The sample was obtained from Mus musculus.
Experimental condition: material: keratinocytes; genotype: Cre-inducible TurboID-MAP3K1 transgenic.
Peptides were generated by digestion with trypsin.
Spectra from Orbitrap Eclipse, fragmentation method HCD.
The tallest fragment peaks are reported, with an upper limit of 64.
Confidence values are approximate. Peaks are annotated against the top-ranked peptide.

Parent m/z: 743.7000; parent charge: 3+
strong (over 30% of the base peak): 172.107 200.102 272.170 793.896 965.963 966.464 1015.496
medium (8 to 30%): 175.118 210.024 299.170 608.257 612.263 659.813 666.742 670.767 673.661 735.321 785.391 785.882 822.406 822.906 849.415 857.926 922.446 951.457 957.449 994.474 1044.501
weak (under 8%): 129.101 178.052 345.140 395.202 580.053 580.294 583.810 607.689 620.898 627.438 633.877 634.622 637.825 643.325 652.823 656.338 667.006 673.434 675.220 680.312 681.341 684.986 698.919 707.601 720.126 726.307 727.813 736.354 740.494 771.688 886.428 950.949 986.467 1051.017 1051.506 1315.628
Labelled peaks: 172.107 a2, 175.118 y1, 200.102 b2, 272.170 y2, 299.170 b3, 345.140 internal SEQ, 580.294 y11²⁺, 681.341 y13²⁺, 793.896 y15²⁺, 849.415 y16-NH3²⁺, 857.926 y16²⁺, 922.446 y17²⁺, 951.457 b9-H2O, 957.449 y18-NH3²⁺, 965.963 y18²⁺, 966.464 y18²⁺ 13C, 1015.496 y19²⁺, 1051.017 y20²⁺
Peptide: [+57.0215]-AAVSEQPQTTGGSQATTREPR (confidence 80%)
Measured neutral mass: 2228.078 Da